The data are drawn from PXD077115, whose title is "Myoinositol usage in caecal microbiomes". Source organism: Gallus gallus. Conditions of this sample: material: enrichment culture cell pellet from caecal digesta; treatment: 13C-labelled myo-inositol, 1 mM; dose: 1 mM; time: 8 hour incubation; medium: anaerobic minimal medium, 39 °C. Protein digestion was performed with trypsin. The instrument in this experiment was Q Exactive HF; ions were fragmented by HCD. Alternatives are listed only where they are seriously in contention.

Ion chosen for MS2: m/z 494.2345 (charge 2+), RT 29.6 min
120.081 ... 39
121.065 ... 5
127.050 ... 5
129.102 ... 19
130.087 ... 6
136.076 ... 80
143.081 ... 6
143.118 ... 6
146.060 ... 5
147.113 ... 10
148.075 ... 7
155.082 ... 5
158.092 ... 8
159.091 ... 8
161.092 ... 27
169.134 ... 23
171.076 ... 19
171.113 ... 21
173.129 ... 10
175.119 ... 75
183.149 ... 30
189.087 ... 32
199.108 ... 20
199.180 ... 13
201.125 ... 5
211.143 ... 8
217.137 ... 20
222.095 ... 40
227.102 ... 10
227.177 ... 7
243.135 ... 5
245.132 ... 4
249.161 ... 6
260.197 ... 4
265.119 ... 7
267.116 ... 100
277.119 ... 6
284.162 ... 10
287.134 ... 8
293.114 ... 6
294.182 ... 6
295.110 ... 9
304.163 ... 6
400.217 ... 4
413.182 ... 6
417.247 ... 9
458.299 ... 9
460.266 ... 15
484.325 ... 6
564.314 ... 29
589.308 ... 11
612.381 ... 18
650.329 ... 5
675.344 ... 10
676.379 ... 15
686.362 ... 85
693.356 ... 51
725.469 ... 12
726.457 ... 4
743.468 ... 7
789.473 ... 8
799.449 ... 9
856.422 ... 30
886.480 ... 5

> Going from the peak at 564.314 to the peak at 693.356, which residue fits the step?
Gap of 129.042 observed, consistent with residue mass 129.043 for glutamate (E).

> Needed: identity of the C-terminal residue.
It is arginine (R).

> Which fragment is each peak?
* 175.119 = y1 +R
* 304.163 = y2 +E
* 564.314 = y4 +IF
* 693.356 = y5 +E
* 856.422 = y6 +Y
* 295.110 = b2 +MY
* 158.092 = y1-17
* 287.134 = y2-17
* 675.344 = y5-18
* 267.116 = a2
* 243.135 = internal EI
* 265.119 = internal YE-28
* 277.119 = internal FE
* 293.114 = internal YE
* 120.081 = Imm-F
* 136.076 = Imm-Y

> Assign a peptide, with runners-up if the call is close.
MYEIFER, probability 98%

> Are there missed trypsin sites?
No, none.

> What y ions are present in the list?
y1, y2, y4, y5 and y6.

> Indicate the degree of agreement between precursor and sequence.
Error +1.3 ppm vs. calculated m/z 494.2339.